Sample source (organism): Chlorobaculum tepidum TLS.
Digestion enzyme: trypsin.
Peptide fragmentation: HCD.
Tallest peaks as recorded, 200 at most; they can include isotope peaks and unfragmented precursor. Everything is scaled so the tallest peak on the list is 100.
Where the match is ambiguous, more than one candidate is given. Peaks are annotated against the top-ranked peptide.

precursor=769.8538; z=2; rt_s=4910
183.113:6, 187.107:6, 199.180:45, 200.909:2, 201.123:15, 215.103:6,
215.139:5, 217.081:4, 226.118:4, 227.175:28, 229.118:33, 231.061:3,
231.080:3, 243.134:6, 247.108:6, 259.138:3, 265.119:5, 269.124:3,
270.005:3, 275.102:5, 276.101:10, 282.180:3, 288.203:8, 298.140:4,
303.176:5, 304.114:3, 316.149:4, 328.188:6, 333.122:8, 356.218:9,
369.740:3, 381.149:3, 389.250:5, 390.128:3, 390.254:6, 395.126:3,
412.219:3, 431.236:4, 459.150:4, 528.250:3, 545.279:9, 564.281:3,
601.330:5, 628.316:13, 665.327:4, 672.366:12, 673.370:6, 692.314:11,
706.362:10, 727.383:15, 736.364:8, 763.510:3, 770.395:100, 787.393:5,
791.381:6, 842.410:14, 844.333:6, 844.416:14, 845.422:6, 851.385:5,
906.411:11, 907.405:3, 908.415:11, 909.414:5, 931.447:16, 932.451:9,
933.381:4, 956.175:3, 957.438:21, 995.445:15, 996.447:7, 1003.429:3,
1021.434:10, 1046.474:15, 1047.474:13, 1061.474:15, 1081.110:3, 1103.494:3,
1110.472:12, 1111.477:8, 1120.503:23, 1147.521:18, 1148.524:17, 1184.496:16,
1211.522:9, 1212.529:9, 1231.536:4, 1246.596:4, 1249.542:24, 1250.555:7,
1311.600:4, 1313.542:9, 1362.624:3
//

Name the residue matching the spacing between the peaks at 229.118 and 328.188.
Gap 99.070: valine (V), residue mass 99.068.

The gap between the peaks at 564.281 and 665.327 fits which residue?
It works out to 101.046, which fits threonine (T) (residue mass 101.048).

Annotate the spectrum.
288.203 is y2 | 564.281 is y4 | 665.327 is y5 | 736.364 is y6 | 851.385 is y7 | 908.415 is y8 | 995.445 is y9 | 1110.472 is y10 | 1211.522 is y11 | 229.118 is b2 | 328.188 is b3 | 601.330 is y5-CH4SO | 672.366 is y6-CH4SO | 787.393 is y7-CH4SO | 844.416 is y8-CH4SO | 931.447 is y9-CH4SO | 1046.474 is y10-CH4SO | 1147.521 is y11-CH4SO | 1246.596 is y12-CH4SO | 201.123 is a2 | 673.370 is y6-CH4SO isotope | 845.422 is y8-CH4SO isotope | 909.414 is y8 isotope | 932.451 is y9-CH4SO isotope | 996.447 is y9 isotope | 1047.474 is y10-CH4SO isotope | 1111.477 is y10 isotope | 1148.524 is y11-CH4SO isotope | 1212.529 is y11 isotope

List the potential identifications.
LDVTDSGDATM[Oxidation]ELR
ID confidence: high, 99%
Probably mixed in: LLEYDDVM[Oxidation]NQQR/2 at m/z 770.36, with 227.175 is b2 | 303.176 is y2 | 356.218 is b3 | 431.236 is y3 | 545.279 is y4 | 692.314 is y5 | 791.381 is y6 | 906.411 is y7 | 1021.434 is y8 | 1184.496 is y9 | 1313.542 is y10